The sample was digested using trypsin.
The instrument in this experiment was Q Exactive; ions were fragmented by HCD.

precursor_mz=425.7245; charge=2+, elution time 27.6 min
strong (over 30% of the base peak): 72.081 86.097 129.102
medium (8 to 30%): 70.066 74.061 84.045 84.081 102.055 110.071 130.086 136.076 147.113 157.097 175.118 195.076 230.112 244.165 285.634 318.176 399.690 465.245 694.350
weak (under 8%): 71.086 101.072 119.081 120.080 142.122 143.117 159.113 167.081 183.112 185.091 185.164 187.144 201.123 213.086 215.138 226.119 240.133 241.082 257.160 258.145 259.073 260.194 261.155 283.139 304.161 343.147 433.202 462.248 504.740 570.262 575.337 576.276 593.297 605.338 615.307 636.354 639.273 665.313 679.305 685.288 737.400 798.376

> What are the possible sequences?
GVTQFGNK
Estimated probability: 99%

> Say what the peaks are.
147.113  y1
261.155  y2
318.176  y3
465.245  y4
694.350  y6
157.097  b2
258.145  b3
130.086  y1-17
576.276  y5-17
240.133  b3-18
129.102  a2
183.112  internal VT-18
201.123  internal VT
230.112  internal TQ
72.081  immonium V
74.061  immonium T
84.045  immonium Q-17
84.081  immonium K-17
101.072  immonium Q
120.080  immonium F

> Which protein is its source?
Cleavage and polyadenylation specificity factor subunit 5 (NUDT21, O43809), residues 16 to 23.